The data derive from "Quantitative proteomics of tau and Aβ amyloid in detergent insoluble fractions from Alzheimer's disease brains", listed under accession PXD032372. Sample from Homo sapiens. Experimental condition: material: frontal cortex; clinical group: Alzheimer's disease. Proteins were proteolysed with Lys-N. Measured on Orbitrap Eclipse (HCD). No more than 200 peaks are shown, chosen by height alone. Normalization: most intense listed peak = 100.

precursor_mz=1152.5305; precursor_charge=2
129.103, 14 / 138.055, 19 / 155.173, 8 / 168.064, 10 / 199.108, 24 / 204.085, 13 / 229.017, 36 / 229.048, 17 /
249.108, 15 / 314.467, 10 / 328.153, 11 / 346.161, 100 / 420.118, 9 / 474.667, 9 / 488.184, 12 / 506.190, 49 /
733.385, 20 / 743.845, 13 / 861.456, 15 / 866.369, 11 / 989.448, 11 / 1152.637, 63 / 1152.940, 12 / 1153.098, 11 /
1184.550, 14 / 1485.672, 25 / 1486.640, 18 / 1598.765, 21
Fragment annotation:
199.11 int(PT)
249.11 y2
328.15 y3-H2O
346.16 y3
488.18 y4-H2O
506.19 y4
733.39 b6
861.46 b7
1184.55 b9
1485.67 b12
1598.77 b13
Likeliest peptide: KYEQAIQC[Carbamidomethyl]YTEAISLC[Carbamidomethyl]PTE
Estimated confidence: strong
Monoisotopic mass: 2303.0450 Da
Precursor error: +0.6 ppm
Backbone bonds with an ion: 8 of 18
Taxon: Homo sapiens